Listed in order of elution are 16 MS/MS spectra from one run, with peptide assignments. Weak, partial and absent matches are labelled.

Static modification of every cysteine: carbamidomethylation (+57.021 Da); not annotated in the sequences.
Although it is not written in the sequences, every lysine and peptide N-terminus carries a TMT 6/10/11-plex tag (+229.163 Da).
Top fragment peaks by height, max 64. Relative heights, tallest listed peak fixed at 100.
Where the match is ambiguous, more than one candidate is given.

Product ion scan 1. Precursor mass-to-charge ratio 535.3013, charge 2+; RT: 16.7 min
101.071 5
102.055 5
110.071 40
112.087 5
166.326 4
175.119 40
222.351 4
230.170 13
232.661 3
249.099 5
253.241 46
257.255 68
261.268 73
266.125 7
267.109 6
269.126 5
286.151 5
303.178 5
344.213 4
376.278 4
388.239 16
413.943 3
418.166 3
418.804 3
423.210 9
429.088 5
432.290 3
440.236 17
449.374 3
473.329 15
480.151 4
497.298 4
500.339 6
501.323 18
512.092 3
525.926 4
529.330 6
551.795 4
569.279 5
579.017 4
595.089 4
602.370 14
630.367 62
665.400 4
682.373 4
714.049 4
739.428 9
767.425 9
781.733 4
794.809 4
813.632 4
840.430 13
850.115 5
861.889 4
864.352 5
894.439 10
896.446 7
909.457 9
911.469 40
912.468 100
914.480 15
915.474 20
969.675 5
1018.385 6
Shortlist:
#1 GTIEHQR - 65%
#2 none of these - 35%
Neutral mass: 1068.588 Da
Peaks accounted for: 101.071: imm Q, 102.055: imm E, 110.071: imm H, 112.087: imm R-NH3, 175.119: y1, 230.170: cleaved tag, 286.151: y2-NH3, 303.178: y2, 388.239: b2, 423.210: y3-NH3, 440.236: y3, 473.329: a3, 501.323: b3, 569.279: y4, 602.370: a4, 630.367: b4, 739.428: a5, 767.425: b5

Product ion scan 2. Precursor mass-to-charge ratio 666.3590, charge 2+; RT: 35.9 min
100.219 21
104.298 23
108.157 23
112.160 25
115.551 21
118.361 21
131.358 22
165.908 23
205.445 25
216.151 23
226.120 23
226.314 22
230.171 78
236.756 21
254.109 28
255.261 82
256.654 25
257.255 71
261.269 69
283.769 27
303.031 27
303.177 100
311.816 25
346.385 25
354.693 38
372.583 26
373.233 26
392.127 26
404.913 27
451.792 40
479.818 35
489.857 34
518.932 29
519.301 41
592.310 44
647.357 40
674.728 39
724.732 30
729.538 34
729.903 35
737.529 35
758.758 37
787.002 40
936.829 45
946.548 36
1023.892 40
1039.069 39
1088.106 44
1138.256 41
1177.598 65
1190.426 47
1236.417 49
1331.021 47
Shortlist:
#1 TSTQPAVDQR - 35%
#2 none of these - 65%
Neutral mass: 1330.703 Da
Peaks accounted for: 230.171: cleaved tag, 303.177: y2, 519.301: b3, 647.357: b4

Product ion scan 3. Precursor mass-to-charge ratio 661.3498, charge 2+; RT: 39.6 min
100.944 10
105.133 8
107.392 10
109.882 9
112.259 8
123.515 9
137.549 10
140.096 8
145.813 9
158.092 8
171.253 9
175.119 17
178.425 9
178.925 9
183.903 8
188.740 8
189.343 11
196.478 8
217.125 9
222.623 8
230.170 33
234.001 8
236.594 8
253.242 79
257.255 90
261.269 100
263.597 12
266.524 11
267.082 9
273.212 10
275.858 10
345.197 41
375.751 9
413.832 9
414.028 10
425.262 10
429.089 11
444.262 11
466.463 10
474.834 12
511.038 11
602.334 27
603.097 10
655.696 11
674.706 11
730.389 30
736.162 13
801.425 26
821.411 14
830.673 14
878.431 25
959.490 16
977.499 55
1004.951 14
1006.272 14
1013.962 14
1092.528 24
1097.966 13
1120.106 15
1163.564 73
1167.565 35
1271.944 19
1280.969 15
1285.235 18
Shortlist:
#1 DVGTAGATGTSR - 98%
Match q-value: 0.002
Neutral mass: 1320.685 Da
Peaks accounted for: 158.092: y1-NH3, 175.119: y1, 230.170: cleaved tag, 345.197: b1, 444.262: b2, 602.334: b4, 730.389: b6, 801.425: b7, 821.411: y9, 878.431: y10, 959.490: b9, 977.499: y11

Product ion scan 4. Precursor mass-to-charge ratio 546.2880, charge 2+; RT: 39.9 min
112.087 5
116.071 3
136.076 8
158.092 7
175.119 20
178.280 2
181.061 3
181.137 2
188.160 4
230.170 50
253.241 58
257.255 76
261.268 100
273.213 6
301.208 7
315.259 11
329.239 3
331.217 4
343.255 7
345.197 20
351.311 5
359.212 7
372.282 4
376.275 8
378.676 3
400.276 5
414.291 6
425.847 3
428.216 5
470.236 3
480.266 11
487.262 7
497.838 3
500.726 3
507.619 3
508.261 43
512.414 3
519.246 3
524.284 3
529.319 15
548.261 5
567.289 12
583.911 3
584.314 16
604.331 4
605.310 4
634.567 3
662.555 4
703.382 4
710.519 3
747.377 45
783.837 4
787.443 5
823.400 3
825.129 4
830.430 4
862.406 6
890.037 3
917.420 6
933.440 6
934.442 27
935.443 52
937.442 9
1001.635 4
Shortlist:
#1 DYPPQSR - 65%
#2 none of these - 35%
Neutral mass: 1090.561 Da
Peaks accounted for: 112.087: imm R-NH3, 136.076: imm Y, 158.092: y1-NH3, 175.119: y1, 230.170: cleaved tag, 345.197: b1, 470.236: y4-NH3, 480.266: a2, 487.262: y4, 508.261: b2, 567.289: y5-NH3, 584.314: y5, 605.310: b3, 747.377: y6, 830.430: b5

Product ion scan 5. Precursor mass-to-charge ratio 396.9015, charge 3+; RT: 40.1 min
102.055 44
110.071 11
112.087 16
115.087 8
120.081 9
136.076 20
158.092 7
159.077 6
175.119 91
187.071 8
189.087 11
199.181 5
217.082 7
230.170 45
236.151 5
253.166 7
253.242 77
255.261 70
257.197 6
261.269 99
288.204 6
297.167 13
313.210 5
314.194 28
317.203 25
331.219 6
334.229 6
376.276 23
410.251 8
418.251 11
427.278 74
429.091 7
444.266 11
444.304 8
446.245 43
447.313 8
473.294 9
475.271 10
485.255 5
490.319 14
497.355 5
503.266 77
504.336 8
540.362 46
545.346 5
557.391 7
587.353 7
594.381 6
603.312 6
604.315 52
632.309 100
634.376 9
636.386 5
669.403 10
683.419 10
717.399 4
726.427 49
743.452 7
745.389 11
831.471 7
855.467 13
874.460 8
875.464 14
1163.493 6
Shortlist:
#1 SEGEIIRR - 98%
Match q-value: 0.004
Neutral mass: 1187.683 Da
Peaks accounted for: 102.055: imm E, 112.087: imm R-NH3, 158.092: y1-NH3, 159.077: int. EG-CO, 175.119: y1, 187.071: int. EG, 230.170: cleaved tag, 313.210: y2-H2O, 314.194: y2-NH3, 317.203: b1, 331.219: y2, 418.251: a2, 427.278: y3-NH3, 444.304: y3, 446.245: b2, 475.271: a3, 485.255: b3-H2O, 503.266: b3, 540.362: y4-NH3, 557.391: y4, 604.315: a4, 632.309: b4, 669.403: y5-NH3, 717.399: a5, 726.427: y6-NH3, 743.452: y6, 745.389: b5, 855.467: y7-NH3

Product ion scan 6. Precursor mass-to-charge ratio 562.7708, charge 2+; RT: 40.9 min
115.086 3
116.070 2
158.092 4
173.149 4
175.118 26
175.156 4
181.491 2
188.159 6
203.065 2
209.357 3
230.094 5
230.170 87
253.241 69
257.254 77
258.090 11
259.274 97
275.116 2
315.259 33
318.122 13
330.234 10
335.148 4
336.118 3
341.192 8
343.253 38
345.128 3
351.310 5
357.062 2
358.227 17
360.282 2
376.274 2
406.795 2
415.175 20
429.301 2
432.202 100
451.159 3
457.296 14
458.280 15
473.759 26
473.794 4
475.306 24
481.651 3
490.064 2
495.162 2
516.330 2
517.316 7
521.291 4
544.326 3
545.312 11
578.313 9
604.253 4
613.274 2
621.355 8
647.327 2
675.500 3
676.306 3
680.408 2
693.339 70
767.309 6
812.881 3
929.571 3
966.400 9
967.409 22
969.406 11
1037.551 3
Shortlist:
#1 QYGDPCR - 90%
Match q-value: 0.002
Neutral mass: 1123.527 Da
Peaks accounted for: 158.092: y1-NH3, 175.118: y1, 230.170: cleaved tag, 318.122: y2-NH3, 330.234: a1, 335.148: y2, 336.118: int. YGD, 358.227: b1, 415.175: y3-NH3, 432.202: y3, 521.291: b2, 578.313: b3, 604.253: y5, 676.306: b4-NH3, 693.339: b4, 767.309: y6

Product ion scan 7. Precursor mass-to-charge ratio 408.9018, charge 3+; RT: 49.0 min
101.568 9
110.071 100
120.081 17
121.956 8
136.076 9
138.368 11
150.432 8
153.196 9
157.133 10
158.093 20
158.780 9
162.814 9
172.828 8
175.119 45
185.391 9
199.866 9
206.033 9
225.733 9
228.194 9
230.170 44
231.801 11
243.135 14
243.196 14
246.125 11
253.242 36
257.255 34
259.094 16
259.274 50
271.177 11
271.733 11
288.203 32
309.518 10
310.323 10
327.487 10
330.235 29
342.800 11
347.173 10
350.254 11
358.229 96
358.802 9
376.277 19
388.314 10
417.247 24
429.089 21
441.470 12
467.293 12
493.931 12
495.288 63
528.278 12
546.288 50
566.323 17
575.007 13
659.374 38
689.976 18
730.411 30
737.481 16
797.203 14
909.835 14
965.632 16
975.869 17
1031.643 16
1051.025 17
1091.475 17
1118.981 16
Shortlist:
#1 QHAIEELR - 99%
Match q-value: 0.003
Neutral mass: 1223.684 Da
Peaks accounted for: 110.071: imm H, 158.093: y1-NH3, 175.119: y1, 230.170: cleaved tag, 243.135: int. IE, 259.094: int. EE, 271.177: y2-NH3, 288.203: y2, 330.235: a1, 358.229: b1, 417.247: y3, 467.293: a2, 495.288: b2, 528.278: y4-H2O, 546.288: y4, 566.323: b3, 659.374: y5, 730.411: y6

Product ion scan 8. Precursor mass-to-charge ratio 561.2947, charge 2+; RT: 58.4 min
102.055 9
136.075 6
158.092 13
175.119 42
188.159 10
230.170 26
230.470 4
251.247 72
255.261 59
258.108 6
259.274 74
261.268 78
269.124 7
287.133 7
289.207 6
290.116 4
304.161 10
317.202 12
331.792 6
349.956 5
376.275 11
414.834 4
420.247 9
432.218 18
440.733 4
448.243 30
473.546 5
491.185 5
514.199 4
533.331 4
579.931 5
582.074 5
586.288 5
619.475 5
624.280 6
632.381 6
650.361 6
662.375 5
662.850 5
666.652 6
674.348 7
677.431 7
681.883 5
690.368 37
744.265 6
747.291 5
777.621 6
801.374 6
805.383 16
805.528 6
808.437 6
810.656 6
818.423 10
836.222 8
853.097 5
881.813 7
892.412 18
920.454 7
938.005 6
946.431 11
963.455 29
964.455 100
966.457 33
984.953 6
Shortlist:
#1 SMLEQER - 50%
#2 none of these - 50%
Neutral mass: 1120.575 Da
Peaks accounted for: 102.055: imm E, 158.092: y1-NH3, 175.119: y1, 230.170: cleaved tag, 287.133: y2-NH3, 289.207: a1, 304.161: y2, 317.202: b1, 420.247: a2, 432.218: y3, 448.243: b2, 533.331: a3, 662.375: a4, 674.348: y5, 690.368: b4, 805.383: y6, 818.423: b5

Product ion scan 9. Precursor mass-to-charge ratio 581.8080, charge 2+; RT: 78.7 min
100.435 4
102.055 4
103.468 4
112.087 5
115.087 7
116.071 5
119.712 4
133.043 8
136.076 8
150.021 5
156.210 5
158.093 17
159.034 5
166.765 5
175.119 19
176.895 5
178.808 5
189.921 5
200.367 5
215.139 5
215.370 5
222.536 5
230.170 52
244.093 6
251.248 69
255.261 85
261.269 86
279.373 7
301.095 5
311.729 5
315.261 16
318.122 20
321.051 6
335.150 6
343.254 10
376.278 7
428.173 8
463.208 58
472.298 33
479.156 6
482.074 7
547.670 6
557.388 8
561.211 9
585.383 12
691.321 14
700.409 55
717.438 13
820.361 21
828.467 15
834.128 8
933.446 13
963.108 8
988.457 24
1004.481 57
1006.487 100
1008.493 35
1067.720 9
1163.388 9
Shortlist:
#1 IEIDQCR - 85%
#2 none of these - 15%
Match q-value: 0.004
Neutral mass: 1161.601 Da
Peaks accounted for: 102.055: imm E, 112.087: imm R-NH3, 133.043: imm C(cam), 158.093: y1-NH3, 175.119: y1, 230.170: cleaved tag, 315.261: a1, 318.122: y2-NH3, 335.150: y2, 343.254: b1, 463.208: y3, 472.298: b2, 557.388: a3, 561.211: y4-NH3, 585.383: b3, 691.321: y5, 700.409: b4, 820.361: y6, 828.467: b5

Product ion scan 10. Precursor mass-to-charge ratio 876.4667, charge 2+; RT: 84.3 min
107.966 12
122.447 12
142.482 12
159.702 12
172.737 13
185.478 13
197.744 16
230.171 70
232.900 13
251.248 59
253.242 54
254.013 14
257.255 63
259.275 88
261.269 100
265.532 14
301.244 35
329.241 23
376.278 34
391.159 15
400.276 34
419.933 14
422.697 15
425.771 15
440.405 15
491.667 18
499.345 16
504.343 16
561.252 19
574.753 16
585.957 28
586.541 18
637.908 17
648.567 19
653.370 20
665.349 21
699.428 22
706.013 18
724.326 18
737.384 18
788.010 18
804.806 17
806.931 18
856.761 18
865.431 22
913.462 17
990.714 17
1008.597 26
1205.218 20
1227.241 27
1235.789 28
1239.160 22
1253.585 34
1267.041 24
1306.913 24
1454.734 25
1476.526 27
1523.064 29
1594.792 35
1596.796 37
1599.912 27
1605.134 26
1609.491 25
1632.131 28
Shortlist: unidentified
Neutral mass: 1750.919 Da

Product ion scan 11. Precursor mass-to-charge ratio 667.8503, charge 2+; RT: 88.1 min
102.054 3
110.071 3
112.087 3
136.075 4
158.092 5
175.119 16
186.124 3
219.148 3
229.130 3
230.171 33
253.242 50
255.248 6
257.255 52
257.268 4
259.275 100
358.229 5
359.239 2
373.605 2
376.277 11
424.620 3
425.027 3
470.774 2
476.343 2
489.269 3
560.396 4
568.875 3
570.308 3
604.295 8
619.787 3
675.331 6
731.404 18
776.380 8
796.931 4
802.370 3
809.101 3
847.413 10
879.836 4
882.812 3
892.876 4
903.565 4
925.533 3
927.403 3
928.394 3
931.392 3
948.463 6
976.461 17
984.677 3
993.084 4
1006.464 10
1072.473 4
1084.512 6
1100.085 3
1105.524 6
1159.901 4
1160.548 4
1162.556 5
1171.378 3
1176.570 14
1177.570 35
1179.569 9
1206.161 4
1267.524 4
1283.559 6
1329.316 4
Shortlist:
#1 VCDATAELAR - 95%
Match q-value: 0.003
Neutral mass: 1333.686 Da
Peaks accounted for: 102.054: imm E, 112.087: imm R-NH3, 158.092: y1-NH3, 175.119: y1, 229.130: y2-NH3, 230.171: cleaved tag, 359.239: y3, 489.269: b2, 604.295: b3, 675.331: b4, 731.404: y7, 776.380: b5, 847.413: b6, 948.463: a7, 976.461: b7, 1006.464: y9

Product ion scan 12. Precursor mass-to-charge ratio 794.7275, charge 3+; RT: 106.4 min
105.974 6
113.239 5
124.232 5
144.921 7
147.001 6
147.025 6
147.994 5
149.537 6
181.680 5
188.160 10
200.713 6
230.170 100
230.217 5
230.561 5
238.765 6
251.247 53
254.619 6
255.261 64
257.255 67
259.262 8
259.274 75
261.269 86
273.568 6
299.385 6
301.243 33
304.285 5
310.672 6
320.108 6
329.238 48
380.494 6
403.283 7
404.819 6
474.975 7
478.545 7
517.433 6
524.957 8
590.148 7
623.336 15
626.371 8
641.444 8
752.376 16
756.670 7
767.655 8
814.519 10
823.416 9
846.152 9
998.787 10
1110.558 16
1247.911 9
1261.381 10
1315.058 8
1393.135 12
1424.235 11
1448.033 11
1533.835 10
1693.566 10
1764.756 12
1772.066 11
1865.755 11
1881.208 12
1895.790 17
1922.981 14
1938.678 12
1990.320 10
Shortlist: no peptide assigned
Neutral mass: 2381.161 Da

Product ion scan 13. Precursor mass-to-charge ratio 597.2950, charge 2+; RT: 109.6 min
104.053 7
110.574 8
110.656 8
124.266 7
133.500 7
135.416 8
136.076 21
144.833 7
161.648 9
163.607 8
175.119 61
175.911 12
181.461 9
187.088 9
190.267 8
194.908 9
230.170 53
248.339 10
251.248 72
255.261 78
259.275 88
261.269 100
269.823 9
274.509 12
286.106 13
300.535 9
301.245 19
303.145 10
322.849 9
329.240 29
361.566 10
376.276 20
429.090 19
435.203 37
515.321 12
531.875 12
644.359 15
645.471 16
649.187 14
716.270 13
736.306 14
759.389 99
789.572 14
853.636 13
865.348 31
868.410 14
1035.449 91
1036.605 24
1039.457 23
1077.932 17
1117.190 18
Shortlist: none found
Neutral mass: 1192.575 Da

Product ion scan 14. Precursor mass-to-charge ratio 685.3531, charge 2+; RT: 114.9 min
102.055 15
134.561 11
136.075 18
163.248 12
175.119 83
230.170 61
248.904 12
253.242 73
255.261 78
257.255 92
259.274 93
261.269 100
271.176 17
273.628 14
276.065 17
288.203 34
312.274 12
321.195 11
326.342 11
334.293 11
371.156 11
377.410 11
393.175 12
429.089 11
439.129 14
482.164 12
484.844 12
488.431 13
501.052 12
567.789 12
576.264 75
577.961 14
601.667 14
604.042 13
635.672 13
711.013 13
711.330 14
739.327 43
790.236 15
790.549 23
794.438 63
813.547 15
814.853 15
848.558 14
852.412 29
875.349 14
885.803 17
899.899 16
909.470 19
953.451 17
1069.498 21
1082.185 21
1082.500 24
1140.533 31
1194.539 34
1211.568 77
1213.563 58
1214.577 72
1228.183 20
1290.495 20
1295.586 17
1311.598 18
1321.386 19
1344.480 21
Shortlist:
#1 ACDYITELR - 98%
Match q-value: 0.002
Neutral mass: 1368.692 Da
Peaks accounted for: 102.055: imm E, 136.075: imm Y, 175.119: y1, 230.170: cleaved tag, 271.176: y2-NH3, 288.203: y2, 439.129: int. CDY, 576.264: b3, 711.330: a4, 739.327: b4, 794.438: y6, 852.412: b5, 909.470: y7, 953.451: b6, 1069.498: y8, 1082.500: b7

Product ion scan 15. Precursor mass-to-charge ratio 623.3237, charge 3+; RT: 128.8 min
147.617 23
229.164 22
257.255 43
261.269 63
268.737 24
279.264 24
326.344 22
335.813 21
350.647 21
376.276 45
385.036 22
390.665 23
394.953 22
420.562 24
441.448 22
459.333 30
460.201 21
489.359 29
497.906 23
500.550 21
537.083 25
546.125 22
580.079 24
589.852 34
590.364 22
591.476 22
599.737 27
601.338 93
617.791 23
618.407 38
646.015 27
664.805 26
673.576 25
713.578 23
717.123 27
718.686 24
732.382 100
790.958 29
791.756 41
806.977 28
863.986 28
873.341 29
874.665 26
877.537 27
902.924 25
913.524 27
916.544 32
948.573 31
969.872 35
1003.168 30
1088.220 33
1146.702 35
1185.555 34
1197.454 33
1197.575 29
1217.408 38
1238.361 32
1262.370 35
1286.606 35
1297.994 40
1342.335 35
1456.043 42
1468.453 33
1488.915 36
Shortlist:
#1 ELEMVDGSCEIK - 70%
#2 none of these - 30%
Neutral mass: 1866.949 Da
Peaks accounted for: 376.276: y1, 489.359: y2, 601.338: b3, 618.407: y3, 732.382: b4

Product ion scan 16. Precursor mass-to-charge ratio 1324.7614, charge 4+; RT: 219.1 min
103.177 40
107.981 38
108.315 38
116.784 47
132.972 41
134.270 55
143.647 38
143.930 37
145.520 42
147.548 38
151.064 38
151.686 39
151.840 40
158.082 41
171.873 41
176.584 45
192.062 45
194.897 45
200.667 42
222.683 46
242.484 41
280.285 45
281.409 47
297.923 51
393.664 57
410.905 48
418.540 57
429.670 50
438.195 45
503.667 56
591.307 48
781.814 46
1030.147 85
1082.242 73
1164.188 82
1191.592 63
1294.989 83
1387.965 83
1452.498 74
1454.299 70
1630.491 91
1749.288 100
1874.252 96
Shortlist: unassigned
Neutral mass: 5295.016 Da

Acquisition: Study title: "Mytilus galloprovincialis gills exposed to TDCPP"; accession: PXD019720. The origin of the sample is Mytilus galloprovincialis. Mediterranean mussels were exposed for 7 and 28 days to seawater (control), an acetone solvent control, or 10 µg/L of the flame retardant TDCPP, and their gill proteomes were compared. Gill protein pools from the six treatments were labelled with TMT 6-plex, with one pool per treatment in each of three multiplexed experiments. Each experiment was split into eight high-pH reversed-phase fractions. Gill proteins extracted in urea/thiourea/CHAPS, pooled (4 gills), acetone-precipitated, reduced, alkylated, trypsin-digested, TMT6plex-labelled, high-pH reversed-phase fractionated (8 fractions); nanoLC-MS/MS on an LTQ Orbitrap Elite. Sample conditions: run type: fraction series; material: gills; mixed conditions: control, solvent control (acetone) and TDCPP 10 µg/L at 7 and 28 days; extract: high pH reversed-phase peptide fraction; fraction: fraction 2. The proteins had been digested by trypsin. MS used: LTQ Orbitrap Elite.